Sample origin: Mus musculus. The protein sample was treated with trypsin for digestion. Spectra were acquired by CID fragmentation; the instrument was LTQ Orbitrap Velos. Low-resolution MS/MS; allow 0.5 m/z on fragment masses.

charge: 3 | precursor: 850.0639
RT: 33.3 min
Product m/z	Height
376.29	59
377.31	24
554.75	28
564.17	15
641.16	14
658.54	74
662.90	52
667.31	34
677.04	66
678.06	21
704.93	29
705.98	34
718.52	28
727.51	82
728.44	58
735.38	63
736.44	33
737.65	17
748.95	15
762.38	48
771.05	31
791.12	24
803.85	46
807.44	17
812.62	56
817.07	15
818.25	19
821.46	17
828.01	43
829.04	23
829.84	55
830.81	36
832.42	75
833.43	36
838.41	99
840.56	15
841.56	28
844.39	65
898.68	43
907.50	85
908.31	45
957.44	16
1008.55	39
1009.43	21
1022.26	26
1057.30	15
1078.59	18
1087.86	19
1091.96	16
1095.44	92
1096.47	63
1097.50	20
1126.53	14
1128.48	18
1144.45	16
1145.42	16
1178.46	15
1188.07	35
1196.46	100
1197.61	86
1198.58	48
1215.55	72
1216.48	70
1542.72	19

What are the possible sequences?
- [TMT6plex]-TYFSC[Nethylmaleimide]TSAHTSTGDGTAMVTR: 0.99

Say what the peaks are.
735.38 = y7+, 1008.55 = y10+, 1095.44 = y11+, 1196.46 = y12+, 667.31 = y13++, 641.16 = b3+, 1057.30 = b6+, 1144.45 = b7+, 1215.55 = b8+, 677.04 = b9++, 727.51 = b10++, 771.05 = b11++, 821.46 = b12++, 1022.26 = b17++, 1087.86 = b18++, 1126.53 = b7-H2O+, 907.50 = y9+ or b14++, 1078.59 = b18-H2O++ or y11-NH3+, 1178.46 = b20-H2O++ or y12-H2O+, 844.39 = prec-H2O+++, 736.44 = y7+ 13C, 1009.43 = y10+ 13C, 1096.47 = y11+ 13C, 1197.61 = y12+ 13C

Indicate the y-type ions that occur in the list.
y7, y10, y11, y12 and y13.